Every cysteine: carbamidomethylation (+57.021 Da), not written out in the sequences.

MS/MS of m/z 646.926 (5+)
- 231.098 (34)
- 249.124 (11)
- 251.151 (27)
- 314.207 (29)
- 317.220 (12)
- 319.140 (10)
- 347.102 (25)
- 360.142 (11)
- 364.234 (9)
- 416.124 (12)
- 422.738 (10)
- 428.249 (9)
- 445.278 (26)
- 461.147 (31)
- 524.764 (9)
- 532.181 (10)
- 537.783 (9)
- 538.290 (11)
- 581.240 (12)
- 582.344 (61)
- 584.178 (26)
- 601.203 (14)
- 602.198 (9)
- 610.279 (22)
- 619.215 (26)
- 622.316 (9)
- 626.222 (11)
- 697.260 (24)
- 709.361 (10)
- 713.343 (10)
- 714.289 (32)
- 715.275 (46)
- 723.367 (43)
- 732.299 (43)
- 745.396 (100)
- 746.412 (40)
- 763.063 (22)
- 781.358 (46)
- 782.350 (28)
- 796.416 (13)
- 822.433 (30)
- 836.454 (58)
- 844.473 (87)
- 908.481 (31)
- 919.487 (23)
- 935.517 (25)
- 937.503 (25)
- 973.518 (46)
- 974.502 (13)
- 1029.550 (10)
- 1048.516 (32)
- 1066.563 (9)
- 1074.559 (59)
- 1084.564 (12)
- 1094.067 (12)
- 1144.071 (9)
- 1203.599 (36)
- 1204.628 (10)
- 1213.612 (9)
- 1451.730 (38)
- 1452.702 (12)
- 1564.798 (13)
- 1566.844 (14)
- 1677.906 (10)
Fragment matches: y3 at 317.220, y4 at 445.278, y5 at 582.344, y6 at 745.396, y7 at 844.473, y7++ at 422.738, y8 at 973.518, y9 at 1074.559, y9++ at 537.783, y10 at 1203.599, y12 at 1451.730, y13 at 1564.798, y14 at 1677.906, y19++ at 1144.071, y19+++ at 763.063, b4 at 461.147, b5 at 532.181, b6 at 619.215, b7 at 732.299, y4-NH3 at 428.249, y18-H2O++ at 1084.564, b6-H2O at 601.203, b6-NH3 at 602.198, b7-H2O at 714.289, b7-NH3 at 715.275, int. TE at 231.098, int. TF at 249.124, int. LH at 251.151, int. SLI at 314.207, int. CDA at 347.102, int. TEE at 360.142, int. LHL at 364.234, y9++ isotope at 538.290, y6 isotope at 746.412
Best candidate: ANCDASLIVTEELHLITFETEVYHQGLK
How sure: 99%
Monoisotopic mass: 3229.5965 Da; Intensity explained: 62%; Cleavages seen: 16 of 27; Taxon: Homo sapiens; Neutral mass: 3229.594 Da

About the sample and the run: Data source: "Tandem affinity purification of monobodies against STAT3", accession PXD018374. The sample was taken from Homo sapiens. What were the spectra measured on? Q Exactive.